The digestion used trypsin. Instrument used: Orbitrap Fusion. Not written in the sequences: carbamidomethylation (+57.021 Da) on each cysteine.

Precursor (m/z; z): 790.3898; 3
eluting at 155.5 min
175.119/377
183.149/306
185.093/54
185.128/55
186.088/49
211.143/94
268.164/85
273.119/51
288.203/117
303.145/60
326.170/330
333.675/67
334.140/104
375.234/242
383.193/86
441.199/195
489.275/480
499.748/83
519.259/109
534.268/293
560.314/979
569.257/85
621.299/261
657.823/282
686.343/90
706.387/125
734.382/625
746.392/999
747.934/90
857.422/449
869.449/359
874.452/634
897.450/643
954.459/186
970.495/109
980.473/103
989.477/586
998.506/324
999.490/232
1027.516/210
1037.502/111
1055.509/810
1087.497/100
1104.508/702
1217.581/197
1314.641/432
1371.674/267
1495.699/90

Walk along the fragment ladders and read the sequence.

The uncharged mass of the precursor at m/z 790.3898 (3+) is 2368.148 Da.

The y ladder begins at 19.018 (water plus a proton) and is read from the C-terminus:
y1 175.119: +156.101 = R
y2 288.203: +113.084 = L/I
y3 375.234: +87.031 = S
y4 489.275: +114.041 = N
y5 560.314: +71.039 = A
y6 746.392: +186.078 = W
y7 874.452: +128.060 = Q
y8 989.477: +115.025 = D
y9 1104.508: +115.031 = D
y10 1217.581: +113.073 = L/I
y11 1314.641: +97.060 = P
y12 1371.674: +57.033 = G
The whole peptide (MH+) lies 997.48 above the last y ion, matching a stretch that the mass alone does not identify

b ladder as read from the N-terminus, with a proton (1.007) as the base:
b(n) 534.268: +533.261 = a stretch that the mass alone does not identify
b(n) 621.299: +87.031 = S
b(n) 734.382: +113.083 = L/I
b(n) 897.450: +163.068 = Y
b(n) 998.506: +101.056 = T
b(n) 1055.509: +57.003 = G
b(n) 1495.699: +440.190 = a stretch that the mass alone does not identify

The steps fix <gap 533.261>SLYTGPLDDQWANSLR, where a mass stands for residues that they leave open. Any L could be I.

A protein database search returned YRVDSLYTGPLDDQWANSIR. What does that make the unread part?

533.261 = YRVD (calculated 533.260)
Peptide mass: 2368.145 Da (calculated).

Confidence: 0.99
Marked peaks: y1 (175.119), y2 (288.203), y3 (375.234), y4 (489.275), y5 (560.314), y6 (746.392), y7 (874.452), y8 (989.477), y9 (1104.508), y10 (1217.581), y11 (1314.641), y11²⁺ (657.823), y12 (1371.674), y12²⁺ (686.343), b4 (534.268), b5 (621.299), b6 (734.382), b7 (897.450), b8 (998.506), b8²⁺ (499.748), b9 (1055.509), b13 (1495.699), y7-NH3 (857.422), b2-NH3 (303.145), b8-H2O (980.473), b9-H2O (1037.502), b9-H2O²⁺ (519.259), a6 (706.387), a7 (869.449), a8 (970.495), a9 (1027.516), internal PL-CO (183.149), internal AN (186.088), internal PL (211.143), internal GPL (268.164), internal ANS (273.119), internal PLD (326.170), internal GPLD (383.193), internal PLDD (441.199), internal PLDDQ (569.257)